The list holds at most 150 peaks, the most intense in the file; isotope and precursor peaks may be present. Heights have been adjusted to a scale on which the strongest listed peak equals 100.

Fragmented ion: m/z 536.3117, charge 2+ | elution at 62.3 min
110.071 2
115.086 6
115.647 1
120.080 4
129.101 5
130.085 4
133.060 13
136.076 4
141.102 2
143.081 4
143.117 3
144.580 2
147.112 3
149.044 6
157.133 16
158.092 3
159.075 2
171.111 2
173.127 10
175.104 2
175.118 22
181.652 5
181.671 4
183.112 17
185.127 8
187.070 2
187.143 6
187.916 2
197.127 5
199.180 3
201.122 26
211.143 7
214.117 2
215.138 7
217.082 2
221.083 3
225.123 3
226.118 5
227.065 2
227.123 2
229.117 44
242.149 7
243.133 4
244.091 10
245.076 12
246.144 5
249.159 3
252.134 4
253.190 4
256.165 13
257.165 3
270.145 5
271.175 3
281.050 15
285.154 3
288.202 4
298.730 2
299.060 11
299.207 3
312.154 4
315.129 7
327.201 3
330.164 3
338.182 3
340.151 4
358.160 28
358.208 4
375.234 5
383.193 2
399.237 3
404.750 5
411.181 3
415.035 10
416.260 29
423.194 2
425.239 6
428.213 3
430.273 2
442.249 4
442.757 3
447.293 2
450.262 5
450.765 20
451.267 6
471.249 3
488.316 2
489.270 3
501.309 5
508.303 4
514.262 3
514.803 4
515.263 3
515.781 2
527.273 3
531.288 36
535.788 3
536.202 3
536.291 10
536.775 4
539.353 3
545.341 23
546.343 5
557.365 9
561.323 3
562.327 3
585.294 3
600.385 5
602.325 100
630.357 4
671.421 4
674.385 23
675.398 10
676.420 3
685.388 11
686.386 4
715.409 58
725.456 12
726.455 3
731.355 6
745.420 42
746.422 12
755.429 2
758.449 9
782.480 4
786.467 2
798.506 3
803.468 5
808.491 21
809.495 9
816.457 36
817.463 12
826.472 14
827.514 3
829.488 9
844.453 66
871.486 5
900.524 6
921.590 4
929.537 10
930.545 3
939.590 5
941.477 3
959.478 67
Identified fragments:
mz,ion
115.086,a2
143.081,b2
158.092,y1-NH3
175.118,y1
256.165,b3
299.207,a4
327.201,b4
358.208,y3-NH3
375.234,y3
488.316,y4
545.341,y5
546.343,y5 M+1
674.385,y6
745.420,y7
746.422,y7 M+1
816.457,y8
817.463,y8 M+1
929.537,y9
930.545,y9 M+1
Top candidate: AALAAEGITVR
Posterior probability: 0.99
Modified residues: none | Elemental formula: C46H82N14O15 | Calculated mass: 1070.6084 Da | Bonds covered: 8 of 10 | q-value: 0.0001 | Protein's organism: Mycobacterium tuberculosis | Neutral mass: 1070.609 Da | Order not fixed by the main ion series: T9-V10
Likely interfering peptide: LDELADQLR (2+), giving b2 229.117, y2 288.202, b3 358.160, y3 416.260, y4 531.288, y5 602.325, y6 715.409, y7 844.453, y8 959.478

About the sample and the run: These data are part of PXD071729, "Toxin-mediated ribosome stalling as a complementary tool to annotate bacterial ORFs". Species of origin: Mycobacterium tuberculosis H37Rv. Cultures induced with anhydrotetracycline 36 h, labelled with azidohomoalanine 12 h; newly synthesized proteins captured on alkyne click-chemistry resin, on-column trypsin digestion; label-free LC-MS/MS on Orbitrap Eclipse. Enzymatic digestion was performed using trypsin. The mass spectrometer was Orbitrap Eclipse.